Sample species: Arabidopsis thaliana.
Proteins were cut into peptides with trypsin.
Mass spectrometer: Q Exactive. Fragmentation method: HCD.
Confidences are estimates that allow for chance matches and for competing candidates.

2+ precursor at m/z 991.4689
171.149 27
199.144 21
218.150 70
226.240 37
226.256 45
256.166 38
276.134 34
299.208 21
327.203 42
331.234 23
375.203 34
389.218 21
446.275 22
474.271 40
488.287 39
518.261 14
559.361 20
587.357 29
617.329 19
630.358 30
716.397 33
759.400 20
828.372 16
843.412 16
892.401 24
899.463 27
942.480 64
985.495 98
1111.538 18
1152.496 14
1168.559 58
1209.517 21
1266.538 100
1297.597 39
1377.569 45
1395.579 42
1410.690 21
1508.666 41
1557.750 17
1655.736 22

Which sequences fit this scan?
VVGAFLEGGS[+79.9663]PEENNAIAK
Reliability: 99%
Other contenders: none in contention

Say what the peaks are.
{"171.149": "a2", "199.144": "b2", "218.150": "y2", "256.166": "b3", "276.134": "internal GAF", "299.208": "a4", "327.203": "b4", "331.234": "y3", "375.203": "internal VGAF", "389.218": "internal GAFL", "446.275": "a5", "474.271": "b5", "559.361": "a6", "587.357": "b6", "630.358": "y6", "716.397": "b7", "759.400": "y7", "828.372": "y15^2+", "843.412": "y17-H3PO4^2+", "892.401": "y17^2+", "899.463": "b10-H3PO4", "942.480": "precursor-H3PO4^2+", "985.495": "y9", "1111.538": "y11-H3PO4", "1152.496": "y10", "1168.559": "y12-H3PO4", "1209.517": "y11", "1266.538": "y12", "1297.597": "y13-H3PO4", "1377.569": "y13-H2O", "1395.579": "y13", "1410.690": "y14-H3PO4", "1508.666": "y14", "1557.750": "y15-H3PO4", "1655.736": "y15"}

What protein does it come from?
Monodehydroascorbate reductase 2 (MDAR2, Q93WJ8), residues 392 to 410 (not unique: other genes encoding it, 1).

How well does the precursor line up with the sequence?
The m/z should be 991.4670 in theory, so the error is +1.9 ppm.